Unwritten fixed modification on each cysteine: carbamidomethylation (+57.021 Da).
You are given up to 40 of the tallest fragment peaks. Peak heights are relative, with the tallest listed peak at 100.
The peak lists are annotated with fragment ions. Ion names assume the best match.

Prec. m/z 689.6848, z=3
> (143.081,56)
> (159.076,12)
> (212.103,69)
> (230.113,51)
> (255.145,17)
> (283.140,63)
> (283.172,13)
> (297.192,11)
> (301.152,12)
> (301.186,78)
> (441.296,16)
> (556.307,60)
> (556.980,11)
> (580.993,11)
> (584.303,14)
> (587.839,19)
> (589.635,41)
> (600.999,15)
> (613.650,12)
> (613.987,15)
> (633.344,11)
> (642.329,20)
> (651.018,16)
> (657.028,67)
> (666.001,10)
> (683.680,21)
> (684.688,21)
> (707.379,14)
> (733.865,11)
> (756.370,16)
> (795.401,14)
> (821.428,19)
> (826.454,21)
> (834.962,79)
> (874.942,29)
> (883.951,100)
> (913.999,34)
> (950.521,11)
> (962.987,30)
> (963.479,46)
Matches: none found

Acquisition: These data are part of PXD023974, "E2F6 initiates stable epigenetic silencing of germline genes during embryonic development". The sample originates from Mus musculus. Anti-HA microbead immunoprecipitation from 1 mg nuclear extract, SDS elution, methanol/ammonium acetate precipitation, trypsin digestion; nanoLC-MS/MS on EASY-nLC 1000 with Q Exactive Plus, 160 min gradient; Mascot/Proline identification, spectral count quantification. Sample conditions: strain: E14TG2a embryonic stem cells; material: nuclear extract; genotype: 3xHA-E2F6 expressing; treatment: anti-HA immunoprecipitation. MS/MS acquired on Q Exactive Plus.